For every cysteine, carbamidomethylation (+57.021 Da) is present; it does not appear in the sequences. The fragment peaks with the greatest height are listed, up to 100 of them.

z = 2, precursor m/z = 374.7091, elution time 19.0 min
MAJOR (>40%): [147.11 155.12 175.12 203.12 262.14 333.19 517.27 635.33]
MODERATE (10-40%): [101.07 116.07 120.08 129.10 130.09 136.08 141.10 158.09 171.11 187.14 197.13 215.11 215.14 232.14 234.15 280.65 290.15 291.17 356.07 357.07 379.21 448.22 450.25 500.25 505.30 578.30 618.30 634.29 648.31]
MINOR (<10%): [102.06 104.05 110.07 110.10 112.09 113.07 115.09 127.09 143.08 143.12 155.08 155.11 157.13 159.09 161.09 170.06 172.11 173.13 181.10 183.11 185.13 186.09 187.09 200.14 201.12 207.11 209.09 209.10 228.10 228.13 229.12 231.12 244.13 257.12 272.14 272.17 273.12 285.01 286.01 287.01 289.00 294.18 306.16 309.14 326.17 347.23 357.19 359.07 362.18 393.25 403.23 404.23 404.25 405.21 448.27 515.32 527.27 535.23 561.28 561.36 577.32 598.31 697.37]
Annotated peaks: 101.07 is Imm-Q | 112.09 is Imm-R-NH3 | 120.08 is Imm-F | 143.12 is a2 | 158.09 is y1-NH3 | 171.11 is b2 | 175.12 is y1 | 215.11 is y2-NH3 | 232.14 is y2 | 257.12 is int(GQA) | 362.18 is y3-NH3 | 379.21 is y3 | 450.25 is y4 | 500.25 is b5-NH3 | 517.27 is b5 | 561.28 is y5-NH3 | 578.30 is y5 | 618.30 is y6-NH3 | 635.33 is y6
Match: IGQAFGR - 0.99
Mods: none
Calculated mass: 747.4028 Da
Precursor error: +1.2 ppm
Backbone bonds with an ion: 6 of 6
From protein: Chromosomal replication initiator protein DnaA (dnaA, P9WNW3)
Precursor neutral mass: 747.404 Da
Order not shown by the fragments: none

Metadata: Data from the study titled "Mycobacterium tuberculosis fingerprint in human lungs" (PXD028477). Species listed for the study: Homo sapiens and Mycobacterium tuberculosis H37Rv. Recorded for this sample: material: exhaled breath condensate; extract: total protein, trypsin digest. Peptides were generated by digestion with trypsin. The instrument was Q Exactive HF-X.